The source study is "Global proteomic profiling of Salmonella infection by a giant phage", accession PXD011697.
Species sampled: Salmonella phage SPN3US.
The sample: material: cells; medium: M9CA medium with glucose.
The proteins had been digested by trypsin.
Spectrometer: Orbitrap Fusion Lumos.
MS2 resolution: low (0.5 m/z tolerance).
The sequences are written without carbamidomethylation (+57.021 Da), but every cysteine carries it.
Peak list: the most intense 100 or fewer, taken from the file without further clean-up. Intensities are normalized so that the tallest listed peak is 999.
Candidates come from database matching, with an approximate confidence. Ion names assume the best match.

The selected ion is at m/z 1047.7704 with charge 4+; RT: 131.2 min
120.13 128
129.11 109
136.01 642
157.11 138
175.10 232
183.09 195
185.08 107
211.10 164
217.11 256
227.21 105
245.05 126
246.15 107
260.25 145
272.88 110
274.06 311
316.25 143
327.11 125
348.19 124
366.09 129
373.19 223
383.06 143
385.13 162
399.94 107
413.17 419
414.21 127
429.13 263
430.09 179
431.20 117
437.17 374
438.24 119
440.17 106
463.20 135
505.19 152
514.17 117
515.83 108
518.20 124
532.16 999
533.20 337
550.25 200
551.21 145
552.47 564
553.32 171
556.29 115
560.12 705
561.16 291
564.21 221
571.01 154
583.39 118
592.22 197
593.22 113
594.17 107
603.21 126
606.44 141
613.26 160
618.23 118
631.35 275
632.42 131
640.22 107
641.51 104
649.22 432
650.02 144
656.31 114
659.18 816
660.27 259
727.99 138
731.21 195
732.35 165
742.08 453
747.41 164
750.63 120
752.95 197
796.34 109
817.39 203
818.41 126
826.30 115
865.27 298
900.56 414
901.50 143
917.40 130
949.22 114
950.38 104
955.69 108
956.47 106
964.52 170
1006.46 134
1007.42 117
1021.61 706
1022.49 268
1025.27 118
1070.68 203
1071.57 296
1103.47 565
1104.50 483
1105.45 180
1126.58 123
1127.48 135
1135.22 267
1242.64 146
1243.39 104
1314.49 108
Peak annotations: 175.10 -> y1 +R | 437.17 -> y8(2+) | 742.08 -> y14(2+) | 900.56 -> y17(2+) +AMD | 1021.61 -> y19(2+) +NQ | 1135.22 -> y21(2+) +QV | 1242.64 -> y23(2+) +SQ | 413.17 -> b4 | 560.12 -> b5 +F | 659.18 -> y6 or b6 | 120.13 -> imm(F) | 136.01 -> imm(Y) | 414.21 -> b4+i | 561.16 -> b5+i
Peptide: [Gln->pyro-Glu]-QFGPFVSDYAILYGYSQQVNQAMDSGLRPVVDSVNAIR
Confidence in the match: 90%
Modified residues: cyclisation to pyroglutamate on the N-terminus
Chemical formula: C188H283N49O58S
Monoisotopic mass: 4187.0422 Da
Mass error: +2.4 ppm
Intensity explained: 27%
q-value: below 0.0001
Precursor neutral mass: 4187.052 Da